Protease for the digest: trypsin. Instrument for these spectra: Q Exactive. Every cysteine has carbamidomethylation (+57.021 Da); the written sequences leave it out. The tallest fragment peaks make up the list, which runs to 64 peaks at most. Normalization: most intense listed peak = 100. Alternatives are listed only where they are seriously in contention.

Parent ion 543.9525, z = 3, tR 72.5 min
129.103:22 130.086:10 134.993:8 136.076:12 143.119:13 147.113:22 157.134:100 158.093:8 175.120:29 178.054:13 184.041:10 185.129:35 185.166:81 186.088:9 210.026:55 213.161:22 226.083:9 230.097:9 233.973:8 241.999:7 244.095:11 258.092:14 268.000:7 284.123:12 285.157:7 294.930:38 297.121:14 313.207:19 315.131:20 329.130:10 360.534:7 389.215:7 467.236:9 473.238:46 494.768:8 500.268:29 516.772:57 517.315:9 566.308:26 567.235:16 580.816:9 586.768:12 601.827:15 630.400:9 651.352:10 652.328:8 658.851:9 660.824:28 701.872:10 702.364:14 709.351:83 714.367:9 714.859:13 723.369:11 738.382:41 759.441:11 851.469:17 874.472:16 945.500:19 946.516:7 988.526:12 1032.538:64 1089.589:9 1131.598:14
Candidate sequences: {"AIENAVSADEIKVDR": "99%"}
Monoisotopic mass: 1628.8370 Da
Cleavages seen: 12 of 14
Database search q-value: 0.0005
Observed mass: 1628.836 Da
Fragment annotation: 157.134 a2 | 158.093 y1-NH3 | 175.120 y1 | 185.129 b2 | 285.157 int. NAV | 297.121 int. ENA-H2O | 315.131 int. ENA | 389.215 y3 | 516.772 y9++ | 517.315 y4 | 566.308 y10++ | 601.827 y11++ | 630.400 y5 | 658.851 y12++ | 714.367 y13-H2O++ | 714.859 y13-NH3++ | 723.369 y13++ | 738.382 b8-H2O | 759.441 y6 | 874.472 y7 | 945.500 y8 | 1032.538 y9 | 1131.598 y10